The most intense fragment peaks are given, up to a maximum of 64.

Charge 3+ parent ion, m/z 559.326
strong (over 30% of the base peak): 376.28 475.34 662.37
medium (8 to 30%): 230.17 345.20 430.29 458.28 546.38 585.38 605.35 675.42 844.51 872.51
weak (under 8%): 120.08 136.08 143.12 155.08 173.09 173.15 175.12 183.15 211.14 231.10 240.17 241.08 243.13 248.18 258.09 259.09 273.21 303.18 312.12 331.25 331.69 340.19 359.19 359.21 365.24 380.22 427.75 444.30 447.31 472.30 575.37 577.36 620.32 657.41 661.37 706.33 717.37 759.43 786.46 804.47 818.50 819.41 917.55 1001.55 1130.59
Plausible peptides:
- [TMT6plex]-DIFGPLEEAVK[TMT6plex]: very high
Mods: a TMT 6/10/11-plex tag on the N-terminus and a TMT 6/10/11-plex tag on K11 | Calculated mass: 1674.9598 Da | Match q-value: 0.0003 | Measured neutral mass: 1674.956 Da | Residues whose order the peaks leave open: none
What each peak is:
Imm-F 120.08
int. GP 155.08
int. PL-CO 183.15
int. PL 211.14
tag ion 230.17
int. EE-CO 231.10
int. EE-H2O 241.08
int. LE 243.13
int. EE 259.09
int. PLE 340.19
b1 345.20
y1 376.28
a2 430.29
b2 458.28
y2 475.34
y3 546.38
a3 577.36
b3 605.35
y4-H2O 657.41
b4 662.37
y4 675.42
b5 759.43
y5-H2O 786.46
y5 804.47
a6 844.51
b6 872.51
y6 917.55
b7 1001.55
b8 1130.59

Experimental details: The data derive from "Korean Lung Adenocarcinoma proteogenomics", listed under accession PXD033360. The sample derives from Homo sapiens. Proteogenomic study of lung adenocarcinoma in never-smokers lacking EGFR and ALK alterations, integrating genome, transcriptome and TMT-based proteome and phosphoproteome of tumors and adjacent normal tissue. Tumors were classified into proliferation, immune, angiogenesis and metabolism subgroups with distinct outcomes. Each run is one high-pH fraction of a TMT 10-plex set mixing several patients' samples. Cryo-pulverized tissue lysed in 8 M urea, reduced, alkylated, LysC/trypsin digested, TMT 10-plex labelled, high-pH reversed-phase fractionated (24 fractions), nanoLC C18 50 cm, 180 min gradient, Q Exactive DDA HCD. Sample conditions: material: lung tissue; clinical group: never-smoker lung adenocarcinoma without EGFR or ALK alteration; extract: tryptic peptides, high-pH reversed-phase fraction, global proteome; fraction: 18. Enzymatic digestion was performed using trypsin. The spectra come from Q Exactive, and fragmentation was by HCD.